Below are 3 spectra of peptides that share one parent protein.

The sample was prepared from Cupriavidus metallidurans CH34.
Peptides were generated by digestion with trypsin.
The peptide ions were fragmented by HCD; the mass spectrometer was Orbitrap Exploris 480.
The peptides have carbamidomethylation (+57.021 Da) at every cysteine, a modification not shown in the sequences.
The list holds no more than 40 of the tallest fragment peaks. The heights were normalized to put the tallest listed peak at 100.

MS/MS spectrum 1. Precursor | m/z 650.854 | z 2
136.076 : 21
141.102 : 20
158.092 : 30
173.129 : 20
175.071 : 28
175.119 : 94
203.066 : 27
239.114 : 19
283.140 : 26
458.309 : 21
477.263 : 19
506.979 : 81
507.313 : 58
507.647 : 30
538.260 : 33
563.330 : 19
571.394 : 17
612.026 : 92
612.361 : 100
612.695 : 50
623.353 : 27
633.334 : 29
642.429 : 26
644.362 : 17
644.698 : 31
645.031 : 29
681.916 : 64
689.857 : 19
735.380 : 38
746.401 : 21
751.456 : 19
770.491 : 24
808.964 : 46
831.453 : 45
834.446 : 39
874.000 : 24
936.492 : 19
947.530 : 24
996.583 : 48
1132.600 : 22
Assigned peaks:
- 141.102: a2
- 158.092: y1-NH3
- 175.119: y1
- 283.140: int PGQ
- 563.330: y5
- 623.353: b7
- 735.380: y7
- 834.446: y8
- 947.530: y9
- 1132.600: y11
Call: APGQLVGDFIAGR
Match probability: 0.99
Other candidates: none

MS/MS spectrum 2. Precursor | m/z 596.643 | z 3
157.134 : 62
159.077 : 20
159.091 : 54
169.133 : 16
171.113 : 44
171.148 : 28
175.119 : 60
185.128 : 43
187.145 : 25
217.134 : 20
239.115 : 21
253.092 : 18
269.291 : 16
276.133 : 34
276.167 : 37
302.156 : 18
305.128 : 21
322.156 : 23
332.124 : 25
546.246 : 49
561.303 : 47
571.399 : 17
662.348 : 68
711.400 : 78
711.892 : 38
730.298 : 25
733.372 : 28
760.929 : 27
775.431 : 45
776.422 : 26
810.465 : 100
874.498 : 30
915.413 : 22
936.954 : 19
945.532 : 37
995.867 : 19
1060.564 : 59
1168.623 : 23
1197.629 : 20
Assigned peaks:
- 157.134: a2
- 175.119: y1
- 185.128: b2
- 276.133: int AGF
- 276.167: y2
- 561.303: y5
- 662.348: y6
- 775.431: y7
- 874.498: y8
- 945.532: y9
- 1060.564: y10
- 1197.629: y11
Call: IAGFAMHDAVLTGVETR
Match probability: 0.99
Other candidates: none

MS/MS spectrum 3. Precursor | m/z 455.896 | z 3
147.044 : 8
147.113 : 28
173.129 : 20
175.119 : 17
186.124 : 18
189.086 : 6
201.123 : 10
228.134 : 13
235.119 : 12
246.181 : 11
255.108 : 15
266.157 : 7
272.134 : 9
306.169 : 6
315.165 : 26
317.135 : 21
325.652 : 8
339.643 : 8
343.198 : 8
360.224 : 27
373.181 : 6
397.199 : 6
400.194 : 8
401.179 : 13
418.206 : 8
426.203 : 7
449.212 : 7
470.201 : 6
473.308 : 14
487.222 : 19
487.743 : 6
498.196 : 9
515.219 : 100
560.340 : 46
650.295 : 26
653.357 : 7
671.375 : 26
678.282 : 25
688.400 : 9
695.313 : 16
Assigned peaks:
- 147.113: y1
- 173.129: int SI-CO
- 201.123: int SI
- 228.134: int IN
- 246.181: y2
- 255.108: b2-NH3
- 272.134: b2
- 315.165: int SIN
- 339.643: b5^2
- 343.198: y3-NH3
- 360.224: y3
- 373.181: a3
- 400.194: int REN
- 401.179: b3
- 473.308: y4
- 487.222: a4
- 498.196: b4-NH3
- 515.219: b4
- 560.340: y5
- 671.375: y6-NH3
- 678.282: b5
- 688.400: y6
Call: DRENYQSINVK
Match probability: 0.99
Other candidates: none

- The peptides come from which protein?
  FAD dependent oxidoreductase (Rmet_0869, Q1LQ21).

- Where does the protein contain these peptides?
  APGQLVGDFIAGR (411-423), IAGFAMHDAVLTGVETR (467-483), DRENYQSINVK (493-503).

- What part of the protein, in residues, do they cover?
  Of the 539 residues in the protein, the peptides cover 41, or 8%.